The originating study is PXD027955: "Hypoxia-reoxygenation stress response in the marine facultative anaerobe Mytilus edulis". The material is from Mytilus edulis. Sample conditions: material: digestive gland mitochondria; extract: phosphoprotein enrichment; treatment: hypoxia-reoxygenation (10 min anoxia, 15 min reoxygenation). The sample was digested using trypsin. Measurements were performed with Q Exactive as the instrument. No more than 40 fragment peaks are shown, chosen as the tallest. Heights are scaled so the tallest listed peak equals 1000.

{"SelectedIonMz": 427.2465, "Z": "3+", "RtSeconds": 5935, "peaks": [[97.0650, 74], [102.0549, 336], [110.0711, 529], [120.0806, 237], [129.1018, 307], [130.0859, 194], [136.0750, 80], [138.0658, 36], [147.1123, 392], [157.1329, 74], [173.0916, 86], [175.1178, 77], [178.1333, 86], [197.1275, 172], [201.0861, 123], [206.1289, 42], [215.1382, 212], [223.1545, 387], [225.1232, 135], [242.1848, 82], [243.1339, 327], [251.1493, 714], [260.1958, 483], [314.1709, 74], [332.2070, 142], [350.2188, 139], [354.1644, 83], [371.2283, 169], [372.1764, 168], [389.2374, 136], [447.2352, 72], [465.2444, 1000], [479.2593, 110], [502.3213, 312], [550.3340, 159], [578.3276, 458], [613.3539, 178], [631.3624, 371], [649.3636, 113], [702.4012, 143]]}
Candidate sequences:
- HLVDLAELELK [99%]
Elemental formula: C58H98N14O18; Error: -0.5 ppm; Matched intensity: 89%; Bond coverage: 9 of 10; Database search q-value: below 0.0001; From protein: SNX5_6_32 (MEDL_42952, A0A8S3TG69); Organism: Mytilus edulis; Observed mass: 1278.718 Da
Annotated peaks:
ion	m/z
imm(E)	102.05
imm(H)	110.07
y1-H2O	129.10
y1-NH3	130.09
y1	147.11
internal-AE-CO	173.09
internal-AE	201.09
internal-EL-CO	215.14
a2	223.15
internal-EL-H2O	225.12
y2-H2O	242.18
internal-EL	243.13
b2	251.15
y2	260.20
internal-LAE	314.17
b3-H2O	332.21
b3	350.22
internal-ELE-H2O	354.16
y3-H2O	371.23
internal-ELE	372.18
y3	389.24
b4-H2O	447.24
b4	465.24
y4	502.32
a5	550.33
b5	578.33
y5-H2O	613.35
y5	631.36
b6	649.36
y6	702.40